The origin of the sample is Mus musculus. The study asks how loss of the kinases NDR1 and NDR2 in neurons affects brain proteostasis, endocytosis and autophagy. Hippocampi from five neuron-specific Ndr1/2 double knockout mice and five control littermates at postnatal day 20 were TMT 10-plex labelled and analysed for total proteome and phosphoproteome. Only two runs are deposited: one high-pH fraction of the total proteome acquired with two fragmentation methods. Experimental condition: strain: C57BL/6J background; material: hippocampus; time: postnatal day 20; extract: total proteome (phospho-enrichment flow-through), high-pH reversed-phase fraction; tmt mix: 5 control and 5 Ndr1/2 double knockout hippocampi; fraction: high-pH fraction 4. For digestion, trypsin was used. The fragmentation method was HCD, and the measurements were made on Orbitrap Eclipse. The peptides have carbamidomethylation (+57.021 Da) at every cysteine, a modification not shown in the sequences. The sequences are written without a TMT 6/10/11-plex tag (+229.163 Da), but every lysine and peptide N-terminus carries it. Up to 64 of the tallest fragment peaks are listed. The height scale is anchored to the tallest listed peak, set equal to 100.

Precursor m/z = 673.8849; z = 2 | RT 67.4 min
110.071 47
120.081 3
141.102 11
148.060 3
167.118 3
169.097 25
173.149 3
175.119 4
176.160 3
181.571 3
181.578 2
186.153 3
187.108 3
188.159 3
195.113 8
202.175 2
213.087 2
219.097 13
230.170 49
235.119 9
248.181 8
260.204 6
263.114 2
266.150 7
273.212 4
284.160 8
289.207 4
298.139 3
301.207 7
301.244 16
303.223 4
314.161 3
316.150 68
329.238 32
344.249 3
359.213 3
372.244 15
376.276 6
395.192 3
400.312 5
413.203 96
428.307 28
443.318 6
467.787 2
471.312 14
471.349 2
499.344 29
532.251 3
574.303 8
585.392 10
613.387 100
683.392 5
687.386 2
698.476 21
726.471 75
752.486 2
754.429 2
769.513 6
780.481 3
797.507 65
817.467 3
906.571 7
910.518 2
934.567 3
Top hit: VVANLAHPPAE
Probability: 0.99
Also possible: -
Modifications: only the fixed ones
Molecular formula: C58[13C]4H100N15[15N]O17
Backbone bonds with an ion: 10 of 10
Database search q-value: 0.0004
Taxon: Mus musculus
Stretches of unproven order: none
Peak labels: 148.060 (y1) | 219.097 (y2) | 316.150 (y3) | 413.203 (y4) | 329.238 (b1) | 428.307 (b2) | 499.344 (b3) | 613.387 (b4) | 726.471 (b5) | 797.507 (b6) | 934.567 (b7) | 467.787 (b7++) | 298.139 (y3-H2O) | 395.192 (y4-H2O) | 532.251 (y5-H2O) | 780.481 (b6-NH3) | 301.244 (a1) | 400.312 (a2) | 471.349 (a3) | 585.392 (a4) | 698.476 (a5) | 769.513 (a6) | 906.571 (a7) | 141.102 (internal PA-CO) | 167.118 (internal PP-CO) | 169.097 (internal PA) | 195.113 (internal PP) | 235.119 (internal HP) | 266.150 (internal PPA) | 110.071 (imm H) | 230.170 (whole tag)